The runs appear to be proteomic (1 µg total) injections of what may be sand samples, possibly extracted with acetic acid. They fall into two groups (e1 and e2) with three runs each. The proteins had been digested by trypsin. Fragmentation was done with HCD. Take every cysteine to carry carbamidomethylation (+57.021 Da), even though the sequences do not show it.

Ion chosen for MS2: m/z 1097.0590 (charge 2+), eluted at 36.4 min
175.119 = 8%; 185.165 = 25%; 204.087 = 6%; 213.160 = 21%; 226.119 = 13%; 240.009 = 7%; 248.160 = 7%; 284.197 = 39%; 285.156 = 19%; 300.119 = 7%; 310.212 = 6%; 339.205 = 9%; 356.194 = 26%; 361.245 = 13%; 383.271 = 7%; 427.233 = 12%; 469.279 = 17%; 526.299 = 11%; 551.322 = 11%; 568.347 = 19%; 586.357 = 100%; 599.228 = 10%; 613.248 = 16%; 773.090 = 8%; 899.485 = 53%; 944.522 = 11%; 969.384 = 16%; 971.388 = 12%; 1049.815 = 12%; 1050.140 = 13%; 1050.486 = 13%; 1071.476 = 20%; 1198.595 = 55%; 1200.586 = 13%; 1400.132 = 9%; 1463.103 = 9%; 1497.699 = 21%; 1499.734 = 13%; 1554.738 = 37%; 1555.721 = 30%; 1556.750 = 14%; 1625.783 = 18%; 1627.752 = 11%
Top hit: VIAVNAAGPSDPSDPTDPQITK
Confidence: 99%
Modified residues: none
Formula: C94H153N25O35
Mass error: +3.4 ppm
Explained intensity: 66%
Bonds covered: 11 of 21
Fragment assignments: 185.17 (a2+); 213.16 (b2+); 226.12 (internal-PQ); 248.16 (y2+); 284.20 (b3+); 285.16 (internal-AVN); 300.12 (internal-PSD); 339.21 (internal-PQI); 356.19 (internal-AVNA); 361.25 (y3+); 383.27 (b4+); 551.32 (b6-NH3+); 568.35 (b6+); 586.36 (y5+); 599.23 (internal-PSDPSD); 613.25 (internal-PSDPTD); 899.49 (y8+); 1198.60 (y11+); 1497.70 (y14+); 1554.74 (y15+); 1625.78 (y16+)